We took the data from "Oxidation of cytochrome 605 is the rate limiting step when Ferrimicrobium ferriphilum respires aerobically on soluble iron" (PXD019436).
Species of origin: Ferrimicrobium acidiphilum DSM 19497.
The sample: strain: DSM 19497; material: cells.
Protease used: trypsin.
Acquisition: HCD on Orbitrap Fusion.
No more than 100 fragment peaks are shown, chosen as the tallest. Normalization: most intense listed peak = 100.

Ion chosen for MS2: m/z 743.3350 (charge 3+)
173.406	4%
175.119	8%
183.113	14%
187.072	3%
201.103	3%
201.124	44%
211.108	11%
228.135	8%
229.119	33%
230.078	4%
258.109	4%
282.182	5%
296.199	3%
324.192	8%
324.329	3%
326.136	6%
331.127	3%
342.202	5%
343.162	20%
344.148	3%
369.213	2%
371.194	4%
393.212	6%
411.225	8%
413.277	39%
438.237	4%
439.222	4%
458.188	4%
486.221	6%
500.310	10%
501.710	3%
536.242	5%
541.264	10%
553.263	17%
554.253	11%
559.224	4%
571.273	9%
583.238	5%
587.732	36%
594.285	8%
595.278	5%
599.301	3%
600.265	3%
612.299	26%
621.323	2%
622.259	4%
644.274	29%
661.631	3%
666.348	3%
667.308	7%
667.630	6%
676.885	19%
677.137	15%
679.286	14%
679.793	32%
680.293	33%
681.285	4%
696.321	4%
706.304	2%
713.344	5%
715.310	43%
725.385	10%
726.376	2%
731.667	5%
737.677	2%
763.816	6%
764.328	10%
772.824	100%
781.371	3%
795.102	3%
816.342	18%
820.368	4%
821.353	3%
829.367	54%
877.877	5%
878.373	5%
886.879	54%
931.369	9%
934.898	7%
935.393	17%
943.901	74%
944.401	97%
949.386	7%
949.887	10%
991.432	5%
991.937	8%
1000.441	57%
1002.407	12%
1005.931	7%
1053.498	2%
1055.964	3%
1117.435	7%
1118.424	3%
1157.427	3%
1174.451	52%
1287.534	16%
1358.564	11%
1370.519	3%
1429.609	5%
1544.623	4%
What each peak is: 175.119 is y(1), 622.259 is y(5), 679.286 is y(6), 816.342 is y(7), 931.369 is y(8), 1002.407 is y(9), 501.710 is y(9)++, 1117.435 is y(10), 559.224 is y(10)++, 1174.451 is y(11), 587.732 is y(11)++, 1287.534 is y(12), 644.274 is y(12)++, 1358.564 is y(13), 679.793 is y(13)++, 1429.609 is y(14), 715.310 is y(14)++, 772.824 is y(15)++, 829.367 is y(16)++, 886.879 is y(17)++, 943.901 is y(18)++, 1000.441 is y(19)++, 229.119 is b(2), 342.202 is b(3), 571.273 is b(5), 1157.427 is y(11)-NH3, 706.304 is y(14)-H2O++, 763.816 is y(15)-H2O++, 820.368 is y(16)-H2O++, 877.877 is y(17)-H2O++, 878.373 is y(17)-NH3++, 934.898 is y(18)-H2O++, 935.393 is y(18)-NH3++, 991.432 is y(19)-H2O++, 991.937 is y(19)-NH3++, 211.108 is b(2)-H2O, 324.192 is b(3)-H2O, 438.237 is b(4)-H2O, 439.222 is b(4)-NH3, 553.263 is b(5)-H2O, 666.348 is b(6)-H2O, 781.371 is b(7)-H2O, 201.124 is a(2), 187.072 is internal-DA, 228.135 is internal-LN, 230.078 is internal-ND, 258.109 is internal-DAA, 343.162 is internal-LND, 344.148 is internal-DLD, 371.194 is internal-LDAA, 458.188 is internal-NDLD, 680.293 is y(13)++ 13C, 944.401 is y(18)++ 13C
Peptide matches: {"EVLNDLDAAIGDADHGSNMDR": "99%"}
Error: +0.9 ppm
Share of listed intensity explained: 76%
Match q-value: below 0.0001
Taxon: Ferrimicrobium acidiphilum